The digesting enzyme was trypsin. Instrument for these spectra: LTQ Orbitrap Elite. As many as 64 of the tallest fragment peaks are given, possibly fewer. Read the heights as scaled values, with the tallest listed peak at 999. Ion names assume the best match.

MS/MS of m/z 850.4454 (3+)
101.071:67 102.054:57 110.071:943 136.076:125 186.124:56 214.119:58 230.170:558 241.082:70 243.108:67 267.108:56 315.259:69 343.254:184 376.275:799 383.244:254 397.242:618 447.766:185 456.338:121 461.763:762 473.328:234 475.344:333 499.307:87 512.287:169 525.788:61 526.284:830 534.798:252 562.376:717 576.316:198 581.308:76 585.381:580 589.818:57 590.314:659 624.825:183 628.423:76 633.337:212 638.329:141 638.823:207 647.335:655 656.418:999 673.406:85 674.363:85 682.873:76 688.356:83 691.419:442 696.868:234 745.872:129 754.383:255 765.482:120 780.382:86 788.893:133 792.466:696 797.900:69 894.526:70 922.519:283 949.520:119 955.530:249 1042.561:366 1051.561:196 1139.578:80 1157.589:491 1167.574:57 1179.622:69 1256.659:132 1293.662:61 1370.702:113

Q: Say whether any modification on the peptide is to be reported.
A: Yes, it carries a TMT 6/10/11-plex tag on the N-terminus and a TMT 6/10/11-plex tag on K18.

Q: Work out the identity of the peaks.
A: y(1) = 376.275; y(2) = 475.344; y(3) = 562.376; y(4) = 691.419; y(5) = 792.466; y(6) = 955.530; y(7) = 1042.561; y(8) = 1157.589; y(9) = 1256.659; y(10) = 1370.702; b(1) = 343.254; b(2) = 456.338; b(3) = 585.381; b(4) = 656.418; b(5)++ = 397.242; b(6) = 922.519; b(6)++ = 461.763; b(7) = 1051.561; b(7)++ = 526.284; b(8) = 1179.622; b(8)++ = 590.314; b(9) = 1293.662; b(9)++ = 647.335; b(10)++ = 696.868; b(11)++ = 754.383; b(12)++ = 797.900; y(4)-H2O = 673.406; y(8)-H2O = 1139.578; b(8)-H2O++ = 581.308; b(9)-H2O++ = 638.329; b(9)-NH3++ = 638.823; b(10)-NH3++ = 688.356; b(11)-NH3++ = 745.872; b(12)-H2O++ = 788.893; a(1) = 315.259; a(4) = 628.423; a(6) = 894.526; int. NV-CO = 186.124; int. NV = 214.119; int. QN = 243.108; int. HE = 267.108; Q immonium = 101.071; E immonium = 102.054; H immonium = 110.071; Y immonium = 136.076; tag ion = 230.170

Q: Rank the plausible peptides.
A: [TMT6plex]-LLEAHEEQNVDSYTESVK[TMT6plex]
Confidence: confident

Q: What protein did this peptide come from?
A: Alpha-soluble NSF attachment protein (Napa, P54921), residues 247 to 264.